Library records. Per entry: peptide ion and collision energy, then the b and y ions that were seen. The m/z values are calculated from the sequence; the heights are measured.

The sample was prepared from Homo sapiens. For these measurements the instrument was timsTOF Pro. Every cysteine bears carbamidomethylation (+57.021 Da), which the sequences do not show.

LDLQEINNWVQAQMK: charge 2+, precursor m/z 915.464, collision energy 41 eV
278.153=0.24(y(2)) 342.202=0.61(b(3)) 406.212=0.40(y(3)) 470.261=0.49(b(4)) 477.249=0.46(y(4)) 599.304=0.54(b(5))
605.308=1.00(y(5)) 704.376=0.36(y(6)) 712.388=0.10(b(6)) 826.430=0.31(b(7)) 890.455=0.21(y(7)) 940.473=0.35(b(8))
1004.498=0.20(y(8)) 1118.541=0.32(y(9)) 1126.553=0.49(b(9)) 1225.621=0.13(b(10)) 1231.625=0.48(y(10)) 1353.680=0.19(b(11))
1360.668=0.18(y(11)) 1424.717=0.34(b(12))

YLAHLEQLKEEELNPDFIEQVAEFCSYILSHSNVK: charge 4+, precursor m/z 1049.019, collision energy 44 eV
447.256=0.58(y(4)) 485.251=0.79(b(4)) 598.335=0.33(b(5)) 671.347=0.50(y(6)) 677.854=0.86(b(11)^2) 784.431=0.81(y(7))
798.917=0.86(b(13)^2) 827.898=0.38(y(14)^2) 855.938=1.00(b(14)^2) 897.515=0.51(y(8)) 968.520=0.35(b(8)) 1035.513=0.44(b(17)^2)
1060.579=0.56(y(9)) 1136.059=0.19(y(19)^2) 1147.611=0.63(y(10)) 1156.576=0.76(b(19)^2) 1193.573=0.64(y(20)^2) 1220.605=0.44(b(20)^2)
1242.099=0.56(y(21)^2) 1270.139=0.07(b(21)^2) 1299.121=0.66(y(22)^2) 1307.641=0.52(y(11)) 1483.743=0.39(b(12))

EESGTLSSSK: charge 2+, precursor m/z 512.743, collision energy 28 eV
408.209=0.59(y(4)) 521.293=0.52(y(5)) 622.341=0.46(y(6)) 679.362=1.00(y(7)) 766.394=0.66(y(8))

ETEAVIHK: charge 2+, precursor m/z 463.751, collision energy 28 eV
284.172=1.00(y(2)) 397.256=0.47(y(3)) 431.177=0.48(b(4)) 567.361=0.59(y(5)) 696.404=0.50(y(6)) 780.389=0.43(b(7))
797.452=0.62(y(7))

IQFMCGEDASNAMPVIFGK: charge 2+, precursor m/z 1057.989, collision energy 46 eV
351.203=0.23(y(3)) 389.218=0.47(b(3)) 520.259=0.40(b(4)) 660.408=0.28(y(6)) 1052.418=0.57(b(9)) 1249.625=1.00(y(12))

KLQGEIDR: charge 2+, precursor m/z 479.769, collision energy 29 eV
290.146=0.03(y(2)) 370.245=0.24(b(3)) 403.230=0.34(y(3)) 532.273=0.31(y(4)) 589.294=0.24(y(5)) 669.393=0.18(b(6))
717.353=0.98(y(6)) 784.420=0.26(b(7)) 830.437=1.00(y(7))

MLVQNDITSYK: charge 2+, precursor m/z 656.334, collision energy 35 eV
245.132=0.78(b(2)) 397.208=0.51(y(3)) 498.256=1.00(y(4)) 611.340=0.19(y(5)) 726.367=0.57(y(6)) 840.410=1.00(y(7))
968.468=0.65(y(8)) 1067.537=0.63(y(9)) 1180.621=0.32(y(10))

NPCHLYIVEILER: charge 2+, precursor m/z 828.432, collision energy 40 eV
304.162=0.98(y(2)) 372.134=0.69(b(3)) 417.246=0.38(y(3)) 509.193=0.49(b(4)) 530.330=0.84(y(4)) 622.277=0.51(b(5))
659.372=0.93(y(5)) 758.441=0.65(y(6)) 785.340=0.35(b(6)) 871.525=0.63(y(7)) 898.424=0.35(b(7)) 997.492=0.30(b(8))
1034.588=1.00(y(8)) 1147.672=0.45(y(9)) 1239.619=0.07(b(10)) 1284.731=0.72(y(10)) 1352.703=0.41(b(11)) 1444.762=0.26(y(11))

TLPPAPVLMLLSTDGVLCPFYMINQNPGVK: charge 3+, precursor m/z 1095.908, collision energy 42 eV
400.255=0.73(y(4)) 514.298=0.83(y(5)) 704.358=0.84(y(12)^2) 756.400=0.26(y(7)) 784.373=1.00(y(13)^2) 789.487=0.29(b(8))
840.915=0.83(y(14)^2) 869.484=0.56(y(8)) 918.960=0.74(y(16)^2) 1000.524=0.41(y(9)) 1026.998=0.67(y(18)^2) 1033.611=0.29(b(10))
1070.514=0.65(y(19)^2) 1146.696=0.56(b(11)) 1163.588=0.26(y(10)) 1233.728=0.44(b(12)) 1310.656=0.46(y(11)) 1407.709=0.45(y(12))
1506.824=0.59(b(15)) 1605.892=0.44(b(16))

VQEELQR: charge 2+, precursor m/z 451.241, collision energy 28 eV
303.178=0.16(y(2)) 416.262=0.20(y(3)) 545.304=0.39(y(4)) 674.347=1.00(y(5)) 802.405=0.27(y(6))